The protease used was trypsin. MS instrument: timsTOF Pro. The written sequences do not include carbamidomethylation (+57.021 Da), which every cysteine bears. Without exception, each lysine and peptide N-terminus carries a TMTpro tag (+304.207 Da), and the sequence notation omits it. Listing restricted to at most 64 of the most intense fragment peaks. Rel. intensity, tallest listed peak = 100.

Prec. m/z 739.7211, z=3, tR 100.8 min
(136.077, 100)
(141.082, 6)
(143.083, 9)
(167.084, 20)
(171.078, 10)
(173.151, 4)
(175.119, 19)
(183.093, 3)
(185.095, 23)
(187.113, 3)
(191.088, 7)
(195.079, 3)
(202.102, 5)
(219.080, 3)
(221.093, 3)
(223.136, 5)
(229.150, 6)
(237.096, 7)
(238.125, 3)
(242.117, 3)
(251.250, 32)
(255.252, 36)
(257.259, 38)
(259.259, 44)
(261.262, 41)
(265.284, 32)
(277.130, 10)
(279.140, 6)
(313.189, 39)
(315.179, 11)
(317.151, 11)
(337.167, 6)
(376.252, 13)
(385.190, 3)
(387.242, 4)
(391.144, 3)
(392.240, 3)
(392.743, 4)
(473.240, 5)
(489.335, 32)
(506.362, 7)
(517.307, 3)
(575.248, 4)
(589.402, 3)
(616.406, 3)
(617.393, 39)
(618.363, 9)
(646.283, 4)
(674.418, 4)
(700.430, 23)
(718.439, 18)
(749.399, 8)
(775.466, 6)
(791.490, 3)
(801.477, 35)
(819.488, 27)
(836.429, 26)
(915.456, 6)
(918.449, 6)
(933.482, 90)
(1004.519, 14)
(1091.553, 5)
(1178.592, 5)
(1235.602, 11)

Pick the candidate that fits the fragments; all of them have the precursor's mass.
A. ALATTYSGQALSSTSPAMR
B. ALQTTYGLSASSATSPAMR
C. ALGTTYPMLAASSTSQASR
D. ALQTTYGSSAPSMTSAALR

Answer: D
In terms of matched b and y ions, the counts are 3 for A, 8 for B, 3 for C and 15 for D.

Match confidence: confident, 99%
Fragment assignments: y1 (175.119), y5 (517.307), y6 (618.363), y7 (749.399), y8 (836.429), y9 (933.482), y10 (1004.519), y11 (1091.553), y12 (1178.592), y13 (1235.602), b1 (376.252), b2 (489.335), b3 (617.393), b4 (718.439), b5 (819.488), b4-H2O (700.430), b5-H2O (801.477), a3 (589.402), a5 (791.490), int(AA) (143.083), int(SM) (219.080), int(YG) (221.093), int(PSMTSA) (575.248), imm. Y (136.077)